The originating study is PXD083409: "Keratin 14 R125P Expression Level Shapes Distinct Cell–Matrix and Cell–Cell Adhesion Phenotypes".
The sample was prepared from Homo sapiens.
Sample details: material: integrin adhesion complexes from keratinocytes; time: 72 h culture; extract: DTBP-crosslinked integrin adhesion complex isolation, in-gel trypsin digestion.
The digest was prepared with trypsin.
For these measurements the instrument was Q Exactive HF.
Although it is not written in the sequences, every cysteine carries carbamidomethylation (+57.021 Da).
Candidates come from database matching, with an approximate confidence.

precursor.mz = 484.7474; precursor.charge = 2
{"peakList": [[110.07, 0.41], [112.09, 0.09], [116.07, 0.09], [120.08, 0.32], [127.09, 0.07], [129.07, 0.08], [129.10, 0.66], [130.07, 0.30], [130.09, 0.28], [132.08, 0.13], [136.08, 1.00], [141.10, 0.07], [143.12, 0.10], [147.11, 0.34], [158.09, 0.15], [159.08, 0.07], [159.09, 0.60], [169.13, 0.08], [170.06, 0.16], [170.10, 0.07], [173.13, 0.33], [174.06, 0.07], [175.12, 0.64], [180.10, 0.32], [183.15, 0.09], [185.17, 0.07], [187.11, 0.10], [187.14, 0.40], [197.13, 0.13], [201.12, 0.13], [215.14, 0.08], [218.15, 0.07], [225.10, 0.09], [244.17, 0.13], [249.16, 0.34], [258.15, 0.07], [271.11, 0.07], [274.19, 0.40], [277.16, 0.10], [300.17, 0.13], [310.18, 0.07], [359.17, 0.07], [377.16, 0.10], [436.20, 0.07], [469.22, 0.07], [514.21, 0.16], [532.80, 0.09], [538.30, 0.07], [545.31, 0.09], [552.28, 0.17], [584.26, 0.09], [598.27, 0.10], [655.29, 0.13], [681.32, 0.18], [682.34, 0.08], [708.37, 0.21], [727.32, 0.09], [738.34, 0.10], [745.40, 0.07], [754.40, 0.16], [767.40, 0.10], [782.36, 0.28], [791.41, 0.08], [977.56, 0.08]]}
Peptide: IM(+15.99)YVGDVR
Confidence: 99%
Modifications: oxidation on M2; Formula: C42H69N11O13S; Precursor mass error: +0.6 ppm; Cleavages seen: 4 of 7; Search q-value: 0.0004; From protein: DNA (cytosine-5)-methyltransferase 3A (DNMT3A, Q9Y6K1); Location: 681-688
Peak identities: 136.08 imm Y; 175.12 y1; 274.19 y2; 708.37 y6; 158.09 y1-NH3; 197.13 b2-CH4SO; 112.09 imm R-NH3; 545.31 y5; 791.41 y7-CH4SO